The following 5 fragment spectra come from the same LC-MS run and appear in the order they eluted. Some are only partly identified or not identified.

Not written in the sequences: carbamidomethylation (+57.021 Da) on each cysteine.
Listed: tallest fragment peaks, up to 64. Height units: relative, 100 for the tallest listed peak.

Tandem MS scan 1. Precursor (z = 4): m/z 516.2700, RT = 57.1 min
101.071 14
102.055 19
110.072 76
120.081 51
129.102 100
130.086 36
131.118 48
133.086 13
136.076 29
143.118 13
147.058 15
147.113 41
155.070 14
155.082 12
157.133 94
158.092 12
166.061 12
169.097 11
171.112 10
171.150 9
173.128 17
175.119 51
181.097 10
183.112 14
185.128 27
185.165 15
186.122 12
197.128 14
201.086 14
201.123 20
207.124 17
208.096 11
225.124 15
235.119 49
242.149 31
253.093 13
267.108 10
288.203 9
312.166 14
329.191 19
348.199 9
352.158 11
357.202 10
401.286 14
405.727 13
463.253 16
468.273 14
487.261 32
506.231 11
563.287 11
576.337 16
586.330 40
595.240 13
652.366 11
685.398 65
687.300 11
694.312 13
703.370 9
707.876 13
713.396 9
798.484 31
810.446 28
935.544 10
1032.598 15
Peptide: EMQKLQ[+0.9840]AEAPHIVVGTPGR 40%; EMQ[+0.9840]KLQAEAPHIVVGTPGR 30%; EMQKLQAEAPHIVVGTPGR at M+1 20%
Annotation, taking the likeliest candidate: [(101.071, "immonium Q"), (102.055, "a1+"), (110.072, "immonium H"), (158.092, "y1-NH3+"), (175.119, "y1+"), (312.166, "y3-NH3+"), (329.191, "y3+"), (468.273, "y9++"), (487.261, "y5+"), (586.330, "y6+"), (652.366, "y13++"), (685.398, "y7+"), (707.876, "y14-H2O++"), (798.484, "y8+"), (935.544, "y9+"), (1032.598, "y10+")]

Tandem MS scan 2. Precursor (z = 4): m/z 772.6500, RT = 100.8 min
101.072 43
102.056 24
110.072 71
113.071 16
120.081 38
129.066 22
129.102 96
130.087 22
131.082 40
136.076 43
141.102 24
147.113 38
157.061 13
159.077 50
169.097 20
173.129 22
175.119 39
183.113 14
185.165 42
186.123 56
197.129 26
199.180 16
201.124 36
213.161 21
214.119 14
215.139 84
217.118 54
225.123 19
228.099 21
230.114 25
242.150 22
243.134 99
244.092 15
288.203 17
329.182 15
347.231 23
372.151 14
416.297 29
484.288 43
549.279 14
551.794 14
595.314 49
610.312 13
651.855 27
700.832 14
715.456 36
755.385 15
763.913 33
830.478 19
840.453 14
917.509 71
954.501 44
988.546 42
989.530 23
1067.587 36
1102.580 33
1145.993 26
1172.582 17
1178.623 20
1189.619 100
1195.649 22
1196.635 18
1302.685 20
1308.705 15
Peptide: NTFYSNKEIFLWELISNASDALDKIR 90%
Stretches of unproven order: N1-L14, A21-D23
Annotation: [(102.056, "immonium E"), (120.081, "immonium F"), (136.076, "immonium Y"), (175.119, "y1+"), (288.203, "y2+"), (416.297, "y3+"), (551.794, "y10++"), (595.314, "y11++"), (651.855, "y12++"), (715.456, "y6+"), (763.913, "y14-H2O++"), (830.478, "y7+"), (917.509, "y8+"), (988.546, "y9+"), (1102.580, "y10+"), (1172.582, "y11-NH3+"), (1189.619, "y11+"), (1302.685, "y12+")]

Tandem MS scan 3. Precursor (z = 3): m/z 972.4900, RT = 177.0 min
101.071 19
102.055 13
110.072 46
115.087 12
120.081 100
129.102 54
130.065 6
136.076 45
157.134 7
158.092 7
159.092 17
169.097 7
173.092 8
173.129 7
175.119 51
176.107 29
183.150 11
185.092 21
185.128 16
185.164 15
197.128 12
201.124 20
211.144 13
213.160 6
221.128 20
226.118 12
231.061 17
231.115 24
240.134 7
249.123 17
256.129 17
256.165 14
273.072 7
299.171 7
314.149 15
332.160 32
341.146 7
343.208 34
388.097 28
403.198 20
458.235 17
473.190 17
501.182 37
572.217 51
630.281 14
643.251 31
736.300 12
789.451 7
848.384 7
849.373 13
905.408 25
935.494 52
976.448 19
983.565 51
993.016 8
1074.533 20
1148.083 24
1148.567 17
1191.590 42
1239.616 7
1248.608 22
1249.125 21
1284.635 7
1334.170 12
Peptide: FTTALSFYDGYRHEMLPASLIQAQR 90%
Stretches of unproven order: F1-T2, T3-L5, G10-L16, P17-Q24
Annotation: [(101.071, "immonium Q"), (102.055, "immonium E"), (110.072, "immonium H"), (120.081, "immonium F"), (136.076, "immonium Y"), (157.134, "internal AL-CO"), (158.092, "y1-NH3+"), (169.097, "internal PA"), (173.092, "internal TA"), (173.129, "internal LS-CO"), (175.119, "y1+"), (183.150, "internal LP-CO"), (185.128, "internal AL"), (201.124, "internal LS"), (211.144, "internal LP"), (221.128, "a2+"), (231.115, "b2-H2O+"), (249.123, "b2+"), (256.129, "internal PAS"), (332.160, "b3-H2O+"), (403.198, "b4-H2O+"), (935.494, "y16++"), (983.565, "y9+"), (993.016, "y17++"), (1074.533, "y18++"), (1148.083, "y19++"), (1191.590, "y20++"), (1239.616, "y21-NH3++"), (1334.170, "y23++")]

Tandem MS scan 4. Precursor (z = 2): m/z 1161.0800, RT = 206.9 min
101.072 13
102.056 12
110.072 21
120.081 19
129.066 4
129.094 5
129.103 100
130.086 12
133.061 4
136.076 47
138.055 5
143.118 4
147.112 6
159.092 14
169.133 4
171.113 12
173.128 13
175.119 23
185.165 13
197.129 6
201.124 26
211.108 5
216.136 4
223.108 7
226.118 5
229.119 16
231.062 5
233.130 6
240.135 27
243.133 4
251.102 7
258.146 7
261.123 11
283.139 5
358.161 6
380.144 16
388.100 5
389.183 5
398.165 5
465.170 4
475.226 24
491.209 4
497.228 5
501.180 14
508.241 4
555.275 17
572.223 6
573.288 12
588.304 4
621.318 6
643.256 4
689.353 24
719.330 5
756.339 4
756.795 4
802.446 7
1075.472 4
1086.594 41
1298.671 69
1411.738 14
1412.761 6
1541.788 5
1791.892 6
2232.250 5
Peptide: SSVEKSYELPDGQVITIGNER 90%
Stretches of unproven order: S1-E8, P10-D11, G12-V14, G18-E20
Annotation: [(101.072, "immonium Q"), (102.056, "immonium E"), (136.076, "immonium Y"), (175.119, "y1+"), (380.144, "internal SYE"), (398.165, "internal PDGQ"), (475.226, "y4+"), (508.241, "internal EKSY"), (588.304, "y5+"), (689.353, "y6+"), (802.446, "y7+"), (1086.594, "y10+"), (1298.671, "y12+"), (1411.738, "y13+")]

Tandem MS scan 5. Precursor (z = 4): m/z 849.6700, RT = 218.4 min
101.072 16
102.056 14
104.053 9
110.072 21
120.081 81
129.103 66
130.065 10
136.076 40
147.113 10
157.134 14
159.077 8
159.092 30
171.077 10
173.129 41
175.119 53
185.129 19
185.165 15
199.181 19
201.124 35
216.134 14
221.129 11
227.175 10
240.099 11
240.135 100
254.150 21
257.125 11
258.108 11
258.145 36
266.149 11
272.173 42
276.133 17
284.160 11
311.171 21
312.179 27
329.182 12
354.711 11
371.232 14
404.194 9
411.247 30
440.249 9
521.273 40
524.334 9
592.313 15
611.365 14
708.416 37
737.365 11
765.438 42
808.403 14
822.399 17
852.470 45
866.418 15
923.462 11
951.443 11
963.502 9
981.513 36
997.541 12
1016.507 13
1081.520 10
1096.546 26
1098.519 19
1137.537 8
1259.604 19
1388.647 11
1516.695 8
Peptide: GSILASLSTFQQ[+0.9840]MWISKQEYDESGPSIVHR 45%; GSILASLSTFQ[+0.9840]QMWISKQEYDESGPSIVHR 40%; GSILASLSTFQQMWISKQEYDESGPSIVHR at M+1 10%
Annotation, taking the likeliest candidate: [(101.072, "immonium Q"), (102.056, "immonium E"), (104.053, "immonium M"), (110.072, "immonium H"), (120.081, "immonium F"), (136.076, "immonium Y"), (157.134, "internal LA-CO"), (159.077, "internal AS"), (159.092, "immonium W"), (173.129, "internal SI-CO"), (175.119, "y1+"), (185.129, "internal LA"), (199.181, "internal IL-CO"), (201.124, "internal SI"), (216.134, "internal SK"), (227.175, "internal IL"), (240.135, "b3-H2O+"), (258.108, "internal QQ[+0.9840]"), (258.145, "b3+"), (276.133, "internal FQ"), (312.179, "y2+"), (354.711, "y6++"), (371.232, "b4+"), (411.247, "y3+"), (524.334, "y4+"), (611.365, "y5+"), (708.416, "y6+"), (765.438, "y7+"), (852.470, "y8+"), (866.418, "y15++"), (963.502, "y9-H2O+"), (981.513, "y9+"), (1081.520, "y18++"), (1096.546, "y10+"), (1137.537, "y19-NH3++"), (1259.604, "y11+"), (1388.647, "y12+"), (1516.695, "y13+")]

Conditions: Origin (species): Homo sapiens. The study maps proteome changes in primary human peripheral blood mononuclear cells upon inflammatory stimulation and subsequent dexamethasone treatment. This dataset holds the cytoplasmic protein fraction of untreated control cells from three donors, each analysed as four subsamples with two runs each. Recorded for this sample: material: peripheral blood mononuclear cells; treatment: untreated control; extract: cytoplasmic proteins; method: LC-MS/MS, Q Exactive. Method used for fragmentation: HCD.